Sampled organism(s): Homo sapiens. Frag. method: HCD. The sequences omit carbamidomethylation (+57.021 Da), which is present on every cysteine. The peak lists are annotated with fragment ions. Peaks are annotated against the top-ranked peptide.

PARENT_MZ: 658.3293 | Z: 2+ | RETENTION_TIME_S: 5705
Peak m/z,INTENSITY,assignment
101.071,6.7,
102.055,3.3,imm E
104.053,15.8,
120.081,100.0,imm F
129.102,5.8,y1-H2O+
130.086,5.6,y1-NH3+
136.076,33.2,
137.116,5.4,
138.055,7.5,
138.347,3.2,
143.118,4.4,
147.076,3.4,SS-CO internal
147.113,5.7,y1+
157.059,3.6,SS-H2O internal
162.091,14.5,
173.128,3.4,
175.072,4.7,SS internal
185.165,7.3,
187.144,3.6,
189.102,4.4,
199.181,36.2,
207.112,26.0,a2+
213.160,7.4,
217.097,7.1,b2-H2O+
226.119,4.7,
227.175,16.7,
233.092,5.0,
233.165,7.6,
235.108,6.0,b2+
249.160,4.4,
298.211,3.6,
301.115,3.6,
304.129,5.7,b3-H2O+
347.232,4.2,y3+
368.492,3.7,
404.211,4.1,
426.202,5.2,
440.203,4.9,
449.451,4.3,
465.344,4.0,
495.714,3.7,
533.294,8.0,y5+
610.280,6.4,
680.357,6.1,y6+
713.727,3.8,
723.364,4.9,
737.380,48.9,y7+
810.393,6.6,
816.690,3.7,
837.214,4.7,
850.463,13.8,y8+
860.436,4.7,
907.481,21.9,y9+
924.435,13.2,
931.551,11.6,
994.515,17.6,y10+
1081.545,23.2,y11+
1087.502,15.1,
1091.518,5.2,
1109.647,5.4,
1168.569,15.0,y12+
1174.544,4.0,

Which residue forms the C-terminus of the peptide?
Lysine (K).

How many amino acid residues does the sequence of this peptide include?
13 residues in total.

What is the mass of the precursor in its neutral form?
Result 1314.644 Da; calc: (m/z − 1.00728) × 2.

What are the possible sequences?
1. FSSSGIGFGESLK (firm)

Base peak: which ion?
m/z 120.081 = imm F; the immonium ion of phenylalanine.

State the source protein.
Nuclear pore complex protein Nup153 (NUP153, P49790), residues 645 to 657.